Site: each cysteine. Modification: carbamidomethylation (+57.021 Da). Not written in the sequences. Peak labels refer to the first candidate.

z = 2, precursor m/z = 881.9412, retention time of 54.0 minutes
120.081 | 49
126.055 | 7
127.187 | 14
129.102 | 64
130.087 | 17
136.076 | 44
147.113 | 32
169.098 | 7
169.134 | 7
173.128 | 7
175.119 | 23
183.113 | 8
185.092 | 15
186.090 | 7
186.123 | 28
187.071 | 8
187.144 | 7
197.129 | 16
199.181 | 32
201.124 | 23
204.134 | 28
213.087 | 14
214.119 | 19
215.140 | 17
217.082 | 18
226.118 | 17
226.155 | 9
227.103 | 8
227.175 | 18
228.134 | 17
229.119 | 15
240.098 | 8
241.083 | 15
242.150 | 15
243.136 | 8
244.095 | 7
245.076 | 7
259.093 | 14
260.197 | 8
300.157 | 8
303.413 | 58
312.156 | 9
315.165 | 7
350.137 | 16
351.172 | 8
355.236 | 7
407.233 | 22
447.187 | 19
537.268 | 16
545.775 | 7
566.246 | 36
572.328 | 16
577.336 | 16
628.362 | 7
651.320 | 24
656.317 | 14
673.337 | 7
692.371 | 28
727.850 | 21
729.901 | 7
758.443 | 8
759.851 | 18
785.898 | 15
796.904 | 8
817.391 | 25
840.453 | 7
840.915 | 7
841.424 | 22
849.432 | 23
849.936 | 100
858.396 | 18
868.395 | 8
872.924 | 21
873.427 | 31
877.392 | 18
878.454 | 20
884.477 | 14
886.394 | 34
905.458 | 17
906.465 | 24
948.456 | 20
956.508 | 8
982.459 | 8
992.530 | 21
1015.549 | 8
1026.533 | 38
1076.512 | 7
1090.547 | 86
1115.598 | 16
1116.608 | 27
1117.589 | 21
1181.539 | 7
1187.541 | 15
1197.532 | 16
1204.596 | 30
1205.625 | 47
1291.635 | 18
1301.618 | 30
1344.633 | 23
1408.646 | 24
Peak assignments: y1 at 147.113; y2 at 260.197; y3 at 407.233; y5 at 577.336; y6 at 692.371; y8 at 878.454; y10 at 1090.547; y10²⁺ at 545.775; y11 at 1204.596; y13 at 1408.646; b2 at 227.175; b3 at 355.236; b6 at 673.337; y1-H2O at 129.102; y1-NH3 at 130.087; y10-NH3²⁺ at 537.268; y14-H2O²⁺ at 759.851; b6-NH3 at 656.317; b8-NH3 at 868.395; a2 at 199.181; parent-CH4SO²⁺ at 849.936; parent-H2O²⁺ at 872.924; parent-NH3²⁺ at 873.427
Rank 1: LLQGM(ox)NPDSVDAVM(ox)LK
Confidence: near certain, 99%
Modifications: oxidation on M5 and oxidation on M14
Molecular formula: C74H127N19O26S2
Precursor error: +2.1 ppm
Share of listed intensity explained: 32%
Organism: Stylophora pistillata
Order not fixed by the main ion series: G4-M5, P7-D8, S9-V10, A12-V13

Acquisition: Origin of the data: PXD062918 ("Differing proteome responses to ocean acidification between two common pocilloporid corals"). Sample organism: Stylophora pistillata. The study asks how two pocilloporid corals, Stylophora pistillata and Pocillopora damicornis, adjust their proteomes to ocean acidification. Colonies were kept for about two months in seawater at control (~480 ppm), moderate (~940 ppm) or high (~2800 ppm) pCO2, and whole-body tissue was analysed by label-free quantitative proteomics with three or more replicates per species and treatment. Sample conditions: material: whole body tissue; treatment: seawater pCO2 ~480 ppm (control); time: 62 days; medium: seawater at 28 C; method: Q Exactive HF, label-free. Protease for the digest: trypsin. The method of fragmentation was HCD.